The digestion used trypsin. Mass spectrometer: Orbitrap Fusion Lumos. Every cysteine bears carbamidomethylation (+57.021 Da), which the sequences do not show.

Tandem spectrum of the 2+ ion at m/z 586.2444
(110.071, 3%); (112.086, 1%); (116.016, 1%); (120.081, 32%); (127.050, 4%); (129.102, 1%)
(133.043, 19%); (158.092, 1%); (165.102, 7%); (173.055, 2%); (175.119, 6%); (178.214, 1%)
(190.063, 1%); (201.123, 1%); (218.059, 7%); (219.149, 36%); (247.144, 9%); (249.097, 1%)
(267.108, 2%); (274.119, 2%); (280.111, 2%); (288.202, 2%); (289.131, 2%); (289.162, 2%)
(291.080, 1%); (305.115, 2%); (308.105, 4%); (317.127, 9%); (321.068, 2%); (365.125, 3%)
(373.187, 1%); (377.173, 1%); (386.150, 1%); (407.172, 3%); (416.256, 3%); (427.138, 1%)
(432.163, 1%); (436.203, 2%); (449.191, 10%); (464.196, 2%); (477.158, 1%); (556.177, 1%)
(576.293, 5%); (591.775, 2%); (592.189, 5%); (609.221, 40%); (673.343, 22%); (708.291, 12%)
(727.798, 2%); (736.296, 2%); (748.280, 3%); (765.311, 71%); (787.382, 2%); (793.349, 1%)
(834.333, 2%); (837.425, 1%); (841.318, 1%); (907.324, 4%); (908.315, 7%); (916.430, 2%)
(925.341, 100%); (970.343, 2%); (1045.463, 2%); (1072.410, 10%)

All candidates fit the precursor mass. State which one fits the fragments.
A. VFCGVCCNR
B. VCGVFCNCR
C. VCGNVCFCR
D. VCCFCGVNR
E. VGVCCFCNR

VFCGVCCNR (A).

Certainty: high
Annotated peaks: 175.119 y1, 289.162 y2, 449.191 y3, 609.221 y4, 305.115 y4^2, 708.291 y5, 765.311 y6, 925.341 y7, 1072.410 y8, 247.144 b2, 407.172 b3, 464.196 b4, 158.092 y1-NH3, 432.163 y3-NH3, 592.189 y4-NH3, 748.280 y6-NH3, 908.315 y7-NH3, 219.149 a2, 436.203 a4, 190.063 int. CG-CO, 218.059 int. CG, 280.111 int. FC-CO, 308.105 int. FC, 317.127 int. CGV, 321.068 int. CC, 365.125 int. FCG, 477.158 int. CGVC, 112.086 immonium R-NH3, 120.081 immonium F, 133.043 immonium C(cam)